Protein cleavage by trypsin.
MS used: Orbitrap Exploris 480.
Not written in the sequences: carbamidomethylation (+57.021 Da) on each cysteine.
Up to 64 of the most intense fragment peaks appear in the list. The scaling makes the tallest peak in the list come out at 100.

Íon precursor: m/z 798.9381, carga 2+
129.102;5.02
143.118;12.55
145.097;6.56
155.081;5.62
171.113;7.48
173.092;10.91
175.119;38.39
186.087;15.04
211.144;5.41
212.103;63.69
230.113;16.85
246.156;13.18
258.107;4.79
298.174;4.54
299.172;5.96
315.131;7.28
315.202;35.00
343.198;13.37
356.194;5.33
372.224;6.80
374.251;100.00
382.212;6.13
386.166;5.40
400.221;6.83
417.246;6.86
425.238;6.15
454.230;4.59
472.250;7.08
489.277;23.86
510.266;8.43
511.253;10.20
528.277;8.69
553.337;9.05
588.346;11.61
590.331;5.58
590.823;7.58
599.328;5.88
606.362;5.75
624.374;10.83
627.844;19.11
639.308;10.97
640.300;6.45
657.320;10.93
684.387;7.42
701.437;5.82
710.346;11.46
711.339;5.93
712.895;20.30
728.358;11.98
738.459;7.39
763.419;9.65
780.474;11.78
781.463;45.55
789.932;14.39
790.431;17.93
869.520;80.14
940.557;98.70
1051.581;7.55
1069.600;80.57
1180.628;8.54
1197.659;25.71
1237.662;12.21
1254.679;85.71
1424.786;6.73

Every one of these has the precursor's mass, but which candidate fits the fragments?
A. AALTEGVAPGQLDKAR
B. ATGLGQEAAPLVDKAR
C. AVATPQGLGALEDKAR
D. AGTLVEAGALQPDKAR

Best fit: B
Totals of matched b and y ions: 5 for A, 24 for B, 9 for C and 10 for D.

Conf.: firm, 99%
Fragment ions: int. GL-CO at 143.12, a2 at 145.10, b2-H2O at 155.08, int. GL at 171.11, b2 at 173.09, y1 at 175.12, int. GQ at 186.09, int. PL at 211.14, b3-H2O at 212.10, b3 at 230.11, y2 at 246.16, int. QE at 258.11, int. LGQ at 299.17, int. GQE at 315.13, a4 at 315.20, b4 at 343.20, int. GLGQ at 356.19, a5 at 372.22, y3 at 374.25, b5-H2O at 382.21, int. GQEA at 386.17, b5 at 400.22, int. PLVD at 425.24, y4-NH3 at 472.25, y4 at 489.28, b6-H2O at 510.27, b6-NH3 at 511.25, b6 at 528.28, int. PLVDK at 553.34, y5 at 588.35, y11-H2O++ at 590.33, y11-NH3++ at 590.82, y11++ at 599.33, int. PLVDKA at 624.37, y12++ at 627.84, b7-H2O at 639.31, b7 at 657.32, y13++ at 684.39, y6 at 701.44, b8-H2O at 710.35, y14++ at 712.90, b8 at 728.36, y15++ at 763.42, y7-H2O at 780.47, y7-NH3 at 781.46, prec-H2O++ at 789.93, prec-NH3++ at 790.43, y8 at 869.52, y9 at 940.56, y10-H2O at 1051.58, y10 at 1069.60, y11-NH3 at 1180.63, y11 at 1197.66, y12-NH3 at 1237.66, y12 at 1254.68, y14 at 1424.79